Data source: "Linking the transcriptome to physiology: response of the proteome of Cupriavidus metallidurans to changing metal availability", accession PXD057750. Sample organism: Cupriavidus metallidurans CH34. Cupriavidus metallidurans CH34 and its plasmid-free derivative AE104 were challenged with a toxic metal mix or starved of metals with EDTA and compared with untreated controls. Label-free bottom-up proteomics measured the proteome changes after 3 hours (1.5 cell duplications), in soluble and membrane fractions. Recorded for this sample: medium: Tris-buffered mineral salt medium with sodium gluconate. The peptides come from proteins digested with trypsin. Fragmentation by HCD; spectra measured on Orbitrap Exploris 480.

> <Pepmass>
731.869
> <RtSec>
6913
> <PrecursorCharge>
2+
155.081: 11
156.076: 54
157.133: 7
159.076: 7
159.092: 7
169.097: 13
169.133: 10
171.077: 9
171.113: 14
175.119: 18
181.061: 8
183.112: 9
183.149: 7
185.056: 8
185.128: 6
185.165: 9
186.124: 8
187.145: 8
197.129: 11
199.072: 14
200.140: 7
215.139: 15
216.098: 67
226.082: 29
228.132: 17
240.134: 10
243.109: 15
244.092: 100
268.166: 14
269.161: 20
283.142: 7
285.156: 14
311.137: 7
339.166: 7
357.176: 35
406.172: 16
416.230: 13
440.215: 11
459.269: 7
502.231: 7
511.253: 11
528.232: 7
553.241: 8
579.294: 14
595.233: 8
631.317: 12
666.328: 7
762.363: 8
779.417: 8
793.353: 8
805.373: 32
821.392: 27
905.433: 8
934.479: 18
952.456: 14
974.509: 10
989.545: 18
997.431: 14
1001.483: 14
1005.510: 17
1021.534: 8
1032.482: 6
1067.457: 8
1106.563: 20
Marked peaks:
156.08,y1
269.16,y2
416.23,y3
579.29,y4
821.39,y6
934.48,y7
1005.51,y8
1106.56,y9
244.09,b2
357.18,b3
666.33,y11-17^2+
226.08,b2-18
339.17,b3-18
440.22,b4-18
511.25,b5-18
216.10,a2
157.13,internal-AI-28
185.13,internal-AI
187.15,internal-LT-28
197.13,internal-LT-18
200.14,internal-IN-28
215.14,internal-LT
228.13,internal-IN
243.11,internal-NQ
283.14,internal-YF-28
311.14,internal-YF
406.17,internal-NQY
553.24,internal-NQYF
Ranking:
1. NELTAINQYFLH 0.99
Modified residues: none
Matched intensity: 60%
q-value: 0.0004
Organism: Cupriavidus metallidurans
Neutral mass: 1461.723 Da
Termini: one end was not made by the enzyme